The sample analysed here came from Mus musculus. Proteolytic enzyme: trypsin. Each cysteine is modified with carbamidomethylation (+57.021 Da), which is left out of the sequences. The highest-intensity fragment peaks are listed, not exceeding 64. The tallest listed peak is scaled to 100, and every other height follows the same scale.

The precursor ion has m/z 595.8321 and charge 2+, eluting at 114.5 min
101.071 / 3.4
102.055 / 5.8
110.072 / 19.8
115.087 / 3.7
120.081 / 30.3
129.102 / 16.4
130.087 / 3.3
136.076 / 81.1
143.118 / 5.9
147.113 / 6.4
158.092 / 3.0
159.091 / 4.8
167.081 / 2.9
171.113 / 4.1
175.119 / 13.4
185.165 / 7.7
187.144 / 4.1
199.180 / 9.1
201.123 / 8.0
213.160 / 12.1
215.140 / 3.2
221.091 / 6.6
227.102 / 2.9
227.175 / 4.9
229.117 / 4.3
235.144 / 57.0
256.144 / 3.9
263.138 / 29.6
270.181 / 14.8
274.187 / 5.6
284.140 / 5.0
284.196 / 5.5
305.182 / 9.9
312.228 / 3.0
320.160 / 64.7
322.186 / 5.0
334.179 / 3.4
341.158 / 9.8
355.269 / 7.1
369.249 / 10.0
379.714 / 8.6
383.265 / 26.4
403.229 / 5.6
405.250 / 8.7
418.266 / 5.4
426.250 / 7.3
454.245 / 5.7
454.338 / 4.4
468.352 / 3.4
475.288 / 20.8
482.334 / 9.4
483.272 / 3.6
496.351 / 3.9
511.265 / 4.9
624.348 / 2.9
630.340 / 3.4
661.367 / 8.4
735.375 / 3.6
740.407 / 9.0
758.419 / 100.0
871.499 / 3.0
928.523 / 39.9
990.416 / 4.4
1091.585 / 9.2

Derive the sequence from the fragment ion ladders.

Converting the precursor at m/z 595.8321 (2+) to neutral mass gives 1189.650 Da.

y ions in order from the C-terminus, measured from water plus a proton (19.018):
y1 147.113: +128.095 = K
y3 305.182: +158.069 = a gap, perhaps A + S, or G + T
y4 418.266: +113.084 = L/I
y5 475.288: +57.022 = G
y6 661.367: +186.079 = W
y7 758.419: +97.052 = P
y8 871.499: +113.080 = L/I
y9 928.523: +57.024 = G
y10 1091.585: +163.062 = Y
Taking the last y ion from MH+ leaves 99.07 = V

Starting from a proton (1.007), the b series reads from the N-terminus:
b2 263.138: +262.131 = a gap, perhaps V + Y
b3 320.160: +57.022 = G

That gives VYGLPWGL<gap 158.069>K; these steps do not settle the rest. Each L may be isoleucine.

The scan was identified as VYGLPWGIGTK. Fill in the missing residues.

158.069: GT, 158.069 by calculation
Calculated mass 1189.650 Da; observed 1189.650 Da.

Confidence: 0.99
Peak identities:
y1	147.113
y3	305.182
y4	418.266
y5	475.288
y6	661.367
y7	758.419
y7++	379.714
y8	871.499
y9	928.523
y10	1091.585
b2	263.138
b3	320.160
y1-H2O	129.102
y1-NH3	130.087
y7-H2O	740.407
a2	235.144
int GL-CO	143.118
int GL	171.113
int YG	221.091
int PW-CO	256.144
int PW	284.140
int YGL	334.179
int PWG	341.158
int GLPW	454.245
int PWGIG	511.265
imm(Y)	136.076
imm(W)	159.091